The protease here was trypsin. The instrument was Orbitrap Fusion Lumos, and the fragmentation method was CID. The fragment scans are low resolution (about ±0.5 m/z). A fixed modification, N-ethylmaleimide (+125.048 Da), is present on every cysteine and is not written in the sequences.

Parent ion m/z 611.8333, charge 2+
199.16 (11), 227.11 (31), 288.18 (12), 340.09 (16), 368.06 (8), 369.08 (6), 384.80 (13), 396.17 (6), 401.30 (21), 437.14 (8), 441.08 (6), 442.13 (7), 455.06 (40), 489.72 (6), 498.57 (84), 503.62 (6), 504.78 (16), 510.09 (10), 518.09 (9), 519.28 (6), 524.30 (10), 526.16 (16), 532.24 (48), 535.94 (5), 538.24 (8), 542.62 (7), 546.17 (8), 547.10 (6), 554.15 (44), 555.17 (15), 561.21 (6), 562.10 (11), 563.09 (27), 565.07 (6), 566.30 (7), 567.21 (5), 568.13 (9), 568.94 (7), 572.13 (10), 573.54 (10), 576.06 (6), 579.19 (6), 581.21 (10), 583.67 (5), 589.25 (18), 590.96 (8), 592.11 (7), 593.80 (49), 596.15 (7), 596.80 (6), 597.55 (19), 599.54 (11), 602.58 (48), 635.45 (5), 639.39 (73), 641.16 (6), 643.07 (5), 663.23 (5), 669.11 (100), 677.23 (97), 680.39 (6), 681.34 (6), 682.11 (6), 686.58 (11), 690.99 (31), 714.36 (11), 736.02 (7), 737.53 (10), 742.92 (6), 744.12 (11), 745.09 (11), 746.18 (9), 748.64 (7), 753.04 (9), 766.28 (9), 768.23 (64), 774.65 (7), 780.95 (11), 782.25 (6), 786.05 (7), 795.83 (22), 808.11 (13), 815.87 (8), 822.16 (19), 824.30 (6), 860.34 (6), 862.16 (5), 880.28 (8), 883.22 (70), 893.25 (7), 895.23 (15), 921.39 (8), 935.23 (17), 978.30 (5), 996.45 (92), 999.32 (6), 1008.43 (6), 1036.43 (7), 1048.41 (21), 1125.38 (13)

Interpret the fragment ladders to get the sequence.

Taking the precursor at m/z 611.8333 with its charge of 2+, we get a neutral mass of 1221.652 Da.

The y-ion series, read from the C-terminus, with a start of 19.018 (water plus a proton):
y2 288.18: +269.16 = possibly L/I + R
y3 401.30: +113.12 = L/I
y4 532.24: +130.94 = M
y5 669.11: +136.87 = H
y6 768.23: +99.12 = V
y7 883.22: +114.99 = D
y8 996.45: +113.23 = L/I
y9 1125.38: +128.93 = E
From: last y ion; to: whole peptide (MH+); difference: 97.28 = P

The b-ion series, read from the N-terminus, with a start of 1.007 (one proton):
b2 227.11: +226.10 = possibly E + P, or L/I + L/I
b3 340.09: +112.98 = L/I
b4 455.06: +114.97 = D
b5 554.15: +99.09 = V
b6 690.99: +136.84 = H
b7 822.16: +131.17 = M
b8 935.23: +113.07 = L/I
b9 1048.41: +113.18 = L/I
Last b ion to whole peptide (MH+, less water): 156.24 = R

matched_peptide = PELDVHMLLR; calculated_mass = 1221.654 Da. The masses do not tell L from I, so that choice is not read from the ladders.

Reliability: very strong, 99%
Peak labels: y(2) (288.18) | y(3) (401.30) | y(4) (532.24) | y(5) (669.11) | y(6) (768.23) | y(6)(2+) (384.80) | y(7) (883.22) | y(7)(2+) (442.13) | y(8) (996.45) | y(8)(2+) (498.57) | y(9) (1125.38) | y(9)(2+) (563.09) | b(2) (227.11) | b(3) (340.09) | b(4) (455.06) | b(5) (554.15) | b(6) (690.99) | b(7) (822.16) | b(8) (935.23) | b(9) (1048.41) | b(4)-H2O (437.14) | a(2) (199.16) | a(6) (663.23) | precursor-H2O(2+) (602.58) | b(5) M+1 (555.17)